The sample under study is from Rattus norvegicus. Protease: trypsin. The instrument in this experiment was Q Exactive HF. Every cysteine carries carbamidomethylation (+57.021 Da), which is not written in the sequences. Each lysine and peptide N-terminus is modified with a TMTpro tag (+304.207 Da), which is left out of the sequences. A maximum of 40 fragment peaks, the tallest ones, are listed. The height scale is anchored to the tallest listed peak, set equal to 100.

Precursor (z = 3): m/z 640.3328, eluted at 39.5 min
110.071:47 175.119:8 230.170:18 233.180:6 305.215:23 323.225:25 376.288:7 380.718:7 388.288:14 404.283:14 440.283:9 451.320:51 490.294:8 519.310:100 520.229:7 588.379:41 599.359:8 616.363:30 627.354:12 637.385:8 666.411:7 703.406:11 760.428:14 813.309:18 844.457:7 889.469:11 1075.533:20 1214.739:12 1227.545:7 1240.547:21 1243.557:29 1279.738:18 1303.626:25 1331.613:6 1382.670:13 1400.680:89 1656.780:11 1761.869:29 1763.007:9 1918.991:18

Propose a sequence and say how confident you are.
VDPPMGEEGN[Deamidated]HK
Reliability: 0.99
Alternatives: none

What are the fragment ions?
519.310: b2
1400.680: y10
451.320: y1
110.071: imm. H
588.379: y2
616.363: b3
1303.626: y9
305.215: intact tag
1075.533: y7
1918.991: parent
760.428: y4
404.283: b1
1382.670: y10-H2O
889.469: y5
703.406: y3
380.718: y4++
376.288: a1
844.457: b5
1331.613: b10

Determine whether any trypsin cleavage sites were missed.
Zero.